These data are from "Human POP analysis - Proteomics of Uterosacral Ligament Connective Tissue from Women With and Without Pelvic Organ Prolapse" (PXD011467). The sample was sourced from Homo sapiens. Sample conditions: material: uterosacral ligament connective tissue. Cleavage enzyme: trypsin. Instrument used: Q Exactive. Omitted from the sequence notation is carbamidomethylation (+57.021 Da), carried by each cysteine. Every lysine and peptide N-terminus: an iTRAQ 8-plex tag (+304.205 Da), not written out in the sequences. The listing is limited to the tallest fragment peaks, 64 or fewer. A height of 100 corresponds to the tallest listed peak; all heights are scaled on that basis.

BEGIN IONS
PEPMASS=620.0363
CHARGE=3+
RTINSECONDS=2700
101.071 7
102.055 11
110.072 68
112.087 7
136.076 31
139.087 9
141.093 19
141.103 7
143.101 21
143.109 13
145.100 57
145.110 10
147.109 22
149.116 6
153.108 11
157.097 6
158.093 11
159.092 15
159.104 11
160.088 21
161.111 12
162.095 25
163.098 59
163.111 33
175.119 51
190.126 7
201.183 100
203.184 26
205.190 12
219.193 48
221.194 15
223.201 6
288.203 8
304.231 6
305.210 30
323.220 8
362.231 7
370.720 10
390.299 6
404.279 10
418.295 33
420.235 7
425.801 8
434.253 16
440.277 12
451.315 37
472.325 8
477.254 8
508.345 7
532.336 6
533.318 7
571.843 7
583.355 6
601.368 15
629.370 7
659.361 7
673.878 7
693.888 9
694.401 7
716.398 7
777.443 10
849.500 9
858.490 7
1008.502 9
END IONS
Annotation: 175.119 y1 +R, 288.203 y2 +L, 472.325 y4 +LA, 601.368 y5 +E, 716.398 y6 +N[+0.9840], 1008.502 y8 +YE, 418.295 b1 +L, 425.801 b2^2+ +K, 629.370 b5^2+ +YEN[+0.9840], 693.888 b6^2+ +E, 158.093 y1-NH3, 583.355 y5-H2O, 777.443 b8-NH3^2+, 390.299 a1, 102.055 immonium E, 112.087 immonium R-NH3, 136.076 immonium Y
Candidates, best first:
#1 LKYEN[+0.9840]ELALR [0.99]
Mods: deamidation on N5
Precursor error: +2.7 ppm
Matched intensity: 22%
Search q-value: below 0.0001